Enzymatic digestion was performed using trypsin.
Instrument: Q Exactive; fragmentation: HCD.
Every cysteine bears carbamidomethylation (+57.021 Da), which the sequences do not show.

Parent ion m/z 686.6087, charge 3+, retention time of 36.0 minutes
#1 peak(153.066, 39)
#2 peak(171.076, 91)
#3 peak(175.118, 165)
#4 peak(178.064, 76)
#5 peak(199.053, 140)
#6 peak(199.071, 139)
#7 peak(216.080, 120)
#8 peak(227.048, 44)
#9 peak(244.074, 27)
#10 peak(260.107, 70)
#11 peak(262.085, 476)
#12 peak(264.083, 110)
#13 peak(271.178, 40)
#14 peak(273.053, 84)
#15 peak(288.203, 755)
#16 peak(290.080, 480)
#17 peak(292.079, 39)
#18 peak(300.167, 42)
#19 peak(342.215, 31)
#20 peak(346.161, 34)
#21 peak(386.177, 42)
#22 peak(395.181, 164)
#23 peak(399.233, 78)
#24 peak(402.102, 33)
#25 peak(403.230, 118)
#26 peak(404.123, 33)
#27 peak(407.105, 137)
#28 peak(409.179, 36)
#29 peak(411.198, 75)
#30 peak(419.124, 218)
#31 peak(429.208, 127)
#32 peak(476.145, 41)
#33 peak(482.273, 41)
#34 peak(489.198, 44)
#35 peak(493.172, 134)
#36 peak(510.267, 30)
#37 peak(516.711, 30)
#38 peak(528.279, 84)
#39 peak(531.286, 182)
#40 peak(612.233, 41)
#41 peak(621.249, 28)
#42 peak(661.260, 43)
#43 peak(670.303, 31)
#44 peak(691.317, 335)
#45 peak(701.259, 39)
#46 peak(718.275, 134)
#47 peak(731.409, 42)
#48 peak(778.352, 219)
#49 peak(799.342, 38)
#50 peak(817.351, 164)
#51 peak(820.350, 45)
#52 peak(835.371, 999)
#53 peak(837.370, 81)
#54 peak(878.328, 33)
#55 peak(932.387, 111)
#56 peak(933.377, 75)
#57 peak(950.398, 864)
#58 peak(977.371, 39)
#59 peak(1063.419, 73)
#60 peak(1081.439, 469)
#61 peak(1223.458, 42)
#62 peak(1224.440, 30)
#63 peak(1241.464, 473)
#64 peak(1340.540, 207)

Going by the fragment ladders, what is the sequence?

The precursor's neutral mass is 2056.804 Da, given m/z 686.6087 and charge 3+.

y series, read from the C-terminus, beginning at water plus a proton (19.018):
y1 175.118: +156.100 = R
y2 288.203: +113.085 = L/I
y3 403.230: +115.027 = D
y4 531.286: +128.056 = Q
y5 691.317: +160.031 = C(+57.02)
y6 778.352: +87.035 = S
y7 835.371: +57.019 = G
y8 950.398: +115.027 = D
y9 1081.439: +131.041 = M
y10 1241.464: +160.025 = C(+57.02)
y11 1340.540: +99.076 = V
Between the last y ion and the whole peptide (MH+): 717.27 = unidentified residues

b ions in order from the N-terminus, measured from a proton (1.007):
b2 290.080: +289.073 = a mass that would fit C(+57.02) + E
b3 419.124: +129.044 = E
b4 476.145: +57.021 = G
b? 718.275: +242.130 = a mass that would fit E + L/I, or K + N
b? 817.351: +99.076 = V
b? 977.371: +160.020 = C(+57.02)
b? 1223.458: +246.087 = a mass that would fit D + M, or M(+15.99) + V

These steps get as far as [gap 289.073]EG[gap 242.130]VCMDGSCQDLR, leaving the gaps open. Mass does not tell L from I, so L stands for either.

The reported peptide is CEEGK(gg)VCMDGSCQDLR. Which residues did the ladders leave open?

289.073: C(cam)E, 289.073 by calculation
242.130: K(gg), 242.138 by calculation
The whole peptide comes to 2056.807 Da, against 2056.804 measured.

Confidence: 99%
Fragment assignments:
m/z 175.118: y1
m/z 288.203: y2
m/z 403.230: y3
m/z 531.286: y4
m/z 691.317: y5
m/z 346.161: y5(2+)
m/z 778.352: y6
m/z 835.371: y7
m/z 950.398: y8
m/z 1081.439: y9
m/z 1241.464: y10
m/z 1340.540: y11
m/z 820.350: y13(2+)
m/z 290.080: b2
m/z 419.124: b3
m/z 476.145: b4
m/z 718.275: b5
m/z 817.351: b6
m/z 409.179: b6(2+)
m/z 977.371: b7
m/z 489.198: b7(2+)
m/z 1223.458: b9
m/z 612.233: b9(2+)
m/z 271.178: y2-NH3
m/z 932.387: y8-H2O
m/z 933.377: y8-NH3
m/z 1063.419: y9-H2O
m/z 1224.440: y10-NH3
m/z 701.259: b5-NH3
m/z 799.342: b6-H2O
m/z 262.085: a2
m/z 260.107: int. VC
m/z 264.083: int. CM-CO
m/z 292.079: int. CM
m/z 300.167: int. GK(gg)
m/z 342.215: int. K(gg)V
m/z 399.233: int. GK(gg)V
m/z 404.123: int. CQD
m/z 407.105: int. CMD
m/z 411.198: int. EGK(gg)-H2O
m/z 429.208: int. EGK(gg)
m/z 528.279: int. EGK(gg)V